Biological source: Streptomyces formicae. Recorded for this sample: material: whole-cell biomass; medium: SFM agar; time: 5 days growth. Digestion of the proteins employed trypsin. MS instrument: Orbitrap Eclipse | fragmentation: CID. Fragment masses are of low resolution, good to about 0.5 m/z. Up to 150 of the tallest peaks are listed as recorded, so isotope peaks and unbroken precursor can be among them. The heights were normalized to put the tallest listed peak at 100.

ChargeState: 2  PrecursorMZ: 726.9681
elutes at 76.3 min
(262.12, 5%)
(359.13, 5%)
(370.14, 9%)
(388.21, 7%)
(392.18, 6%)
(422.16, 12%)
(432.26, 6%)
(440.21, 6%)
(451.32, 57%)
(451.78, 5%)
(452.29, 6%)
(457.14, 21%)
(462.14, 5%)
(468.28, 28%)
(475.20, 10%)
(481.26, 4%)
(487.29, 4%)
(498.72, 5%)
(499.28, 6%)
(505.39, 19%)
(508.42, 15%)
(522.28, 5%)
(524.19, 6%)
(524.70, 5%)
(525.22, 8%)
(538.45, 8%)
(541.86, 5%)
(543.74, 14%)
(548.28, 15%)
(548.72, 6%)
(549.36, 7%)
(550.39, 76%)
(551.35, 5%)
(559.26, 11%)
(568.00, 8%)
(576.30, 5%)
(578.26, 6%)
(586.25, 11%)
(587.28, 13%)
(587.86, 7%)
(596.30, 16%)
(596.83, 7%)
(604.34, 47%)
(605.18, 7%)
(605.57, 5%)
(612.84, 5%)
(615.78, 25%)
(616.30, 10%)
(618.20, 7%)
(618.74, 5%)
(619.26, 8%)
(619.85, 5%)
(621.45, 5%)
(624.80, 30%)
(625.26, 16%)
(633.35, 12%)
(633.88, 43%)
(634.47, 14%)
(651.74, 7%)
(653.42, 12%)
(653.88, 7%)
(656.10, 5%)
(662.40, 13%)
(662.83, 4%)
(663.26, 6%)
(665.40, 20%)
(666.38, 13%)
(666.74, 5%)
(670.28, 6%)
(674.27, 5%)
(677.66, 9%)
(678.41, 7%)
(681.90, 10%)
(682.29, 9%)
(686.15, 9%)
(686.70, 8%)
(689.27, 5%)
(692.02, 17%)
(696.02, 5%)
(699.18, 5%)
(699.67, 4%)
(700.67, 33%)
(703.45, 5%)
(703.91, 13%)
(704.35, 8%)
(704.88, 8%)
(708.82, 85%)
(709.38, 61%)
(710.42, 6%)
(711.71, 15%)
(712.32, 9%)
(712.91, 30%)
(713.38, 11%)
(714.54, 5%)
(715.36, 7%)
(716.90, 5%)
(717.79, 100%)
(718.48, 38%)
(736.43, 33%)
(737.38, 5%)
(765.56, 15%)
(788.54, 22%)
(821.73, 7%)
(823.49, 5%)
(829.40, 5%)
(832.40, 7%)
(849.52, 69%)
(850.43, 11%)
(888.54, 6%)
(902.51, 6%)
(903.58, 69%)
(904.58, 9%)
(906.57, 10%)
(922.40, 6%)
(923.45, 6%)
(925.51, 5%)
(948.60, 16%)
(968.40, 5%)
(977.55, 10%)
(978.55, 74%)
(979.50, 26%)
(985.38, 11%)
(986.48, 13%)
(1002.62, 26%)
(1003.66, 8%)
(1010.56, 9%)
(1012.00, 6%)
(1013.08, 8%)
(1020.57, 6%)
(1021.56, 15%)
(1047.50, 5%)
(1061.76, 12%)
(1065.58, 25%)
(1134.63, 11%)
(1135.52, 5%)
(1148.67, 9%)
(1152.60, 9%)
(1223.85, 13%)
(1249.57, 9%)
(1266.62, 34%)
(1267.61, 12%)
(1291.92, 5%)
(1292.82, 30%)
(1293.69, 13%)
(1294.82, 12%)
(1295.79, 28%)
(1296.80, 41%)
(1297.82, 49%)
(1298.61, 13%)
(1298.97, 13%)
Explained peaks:
| m/z | ion |
|---|---|
| 392.18 | b1 |
| 451.32 | y1 |
| 487.29 | b2-H2O |
| 505.39 | b2 |
| 550.39 | y2 |
| 551.35 | y2 isotope |
| 604.34 | b3 |
| 605.18 | b3 isotope |
| 665.40 | y3 |
| 717.79 | precursor-H2O^2 |
| 736.43 | y4 |
| 737.38 | y4 isotope |
| 788.54 | b5 |
| 849.52 | y5 |
| 850.43 | y5 isotope |
| 903.58 | b6 |
| 904.58 | b6 isotope |
| 948.60 | y6 |
| 1002.62 | b7 |
| 1003.66 | b7 isotope |
| 1061.76 | y7 |
Proposed sequence: [+304.2071]-SLVLADVK[+304.2071]
Certainty: 0.99
Not ruled out: none close
Modifications: a TMTpro tag on the N-terminus and a TMTpro tag on K8
Elemental formula: C54[13C]14H119N11[15N]4O18
Calculated monoisotopic mass: 1451.9209 Da
Backbone bonds with an ion: 7 of 7
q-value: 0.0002